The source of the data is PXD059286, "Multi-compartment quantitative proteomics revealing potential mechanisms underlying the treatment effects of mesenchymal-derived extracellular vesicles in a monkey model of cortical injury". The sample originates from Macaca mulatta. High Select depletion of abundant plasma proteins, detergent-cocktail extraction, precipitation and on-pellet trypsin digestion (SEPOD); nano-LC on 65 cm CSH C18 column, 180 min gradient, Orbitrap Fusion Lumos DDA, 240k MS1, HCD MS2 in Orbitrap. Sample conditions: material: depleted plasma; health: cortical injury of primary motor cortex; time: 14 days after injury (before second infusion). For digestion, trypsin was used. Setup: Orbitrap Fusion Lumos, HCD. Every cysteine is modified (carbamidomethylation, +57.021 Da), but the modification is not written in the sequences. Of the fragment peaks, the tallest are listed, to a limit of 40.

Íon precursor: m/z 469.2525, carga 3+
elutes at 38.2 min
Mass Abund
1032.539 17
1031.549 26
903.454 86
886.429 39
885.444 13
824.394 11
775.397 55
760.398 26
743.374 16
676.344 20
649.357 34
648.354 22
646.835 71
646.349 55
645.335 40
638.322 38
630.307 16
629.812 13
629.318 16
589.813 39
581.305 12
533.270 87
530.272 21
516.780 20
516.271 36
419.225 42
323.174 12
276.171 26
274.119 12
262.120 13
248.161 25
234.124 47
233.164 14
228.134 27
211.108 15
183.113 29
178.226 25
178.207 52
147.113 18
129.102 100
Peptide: INFKQELNGNTK
Confidence: 0.99
Modifications: none; Calculated mass: 1404.7361 Da; Precursor mass error: -0.3 ppm; Intensity explained: 69%; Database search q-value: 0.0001; Neutral mass: 1404.736 Da; Order not fixed by the main ion series: G9-N10
Annotated peaks: 129.10 y1-H2O, 533.27 y5, 903.45 y8, 646.84 y11 2+, 646.35 y6, 775.40 y7, 234.12 internal-NF-CO, 419.23 y4, 589.81 y10 2+, 886.43 y8-NH3, 638.32 y11-NH3 2+, 228.13 b2, 760.40 b6, 1031.55 y9, 276.17 internal-FK, 248.16 y2, 147.11 y1, 743.37 b6-NH3, 629.32 y6-NH3, 211.11 b2-NH3, 885.44 y8-H2O, 262.12 internal-NF, 581.31 y10-NH3 2+